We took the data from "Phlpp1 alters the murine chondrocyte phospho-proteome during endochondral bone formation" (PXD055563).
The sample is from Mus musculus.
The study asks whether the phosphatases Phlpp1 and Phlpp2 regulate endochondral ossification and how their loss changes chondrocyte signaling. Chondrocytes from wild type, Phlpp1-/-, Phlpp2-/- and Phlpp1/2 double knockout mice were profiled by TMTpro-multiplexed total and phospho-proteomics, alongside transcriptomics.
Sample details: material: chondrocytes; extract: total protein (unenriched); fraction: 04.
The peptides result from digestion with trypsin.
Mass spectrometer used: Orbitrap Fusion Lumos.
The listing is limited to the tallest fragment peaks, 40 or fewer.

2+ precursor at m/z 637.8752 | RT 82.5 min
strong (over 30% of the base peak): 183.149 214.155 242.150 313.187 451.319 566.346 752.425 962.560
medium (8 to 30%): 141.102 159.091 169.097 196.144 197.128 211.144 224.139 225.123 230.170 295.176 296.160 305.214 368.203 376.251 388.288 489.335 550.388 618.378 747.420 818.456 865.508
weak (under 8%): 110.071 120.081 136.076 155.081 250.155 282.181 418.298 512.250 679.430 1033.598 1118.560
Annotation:
* 451.319 = y1
* 566.346 = y2
* 752.425 = y3
* 865.508 = y4
* 962.560 = y5
* 1033.598 = y6
* 242.150 = b2
* 313.187 = b3
* 224.139 = b2-H2O
* 225.123 = b2-NH3
* 295.176 = b3-H2O
* 296.160 = b3-NH3
* 214.155 = a2
* 141.102 = internal AP-CO
* 169.097 = internal AP
* 183.149 = internal PI-CO
* 211.144 = internal PI
* 282.181 = internal LAP
* 512.250 = internal PIWD
* 159.091 = immonium W
* 305.214 = intact tag
Candidate peptides:
* QLAPIWDK(+304.21) [confident, 99%]
Modifications: a TMTpro tag on K8 | Molecular formula: C54[13C]7H96N12[15N]2O15 | Precursor error: +0.3 ppm | Protein match: Protein disulfide-isomerase (P4hb, P09103) | Protein positions: 404-411 | Organism: Mus musculus | Order not shown by the fragments: Q1-L2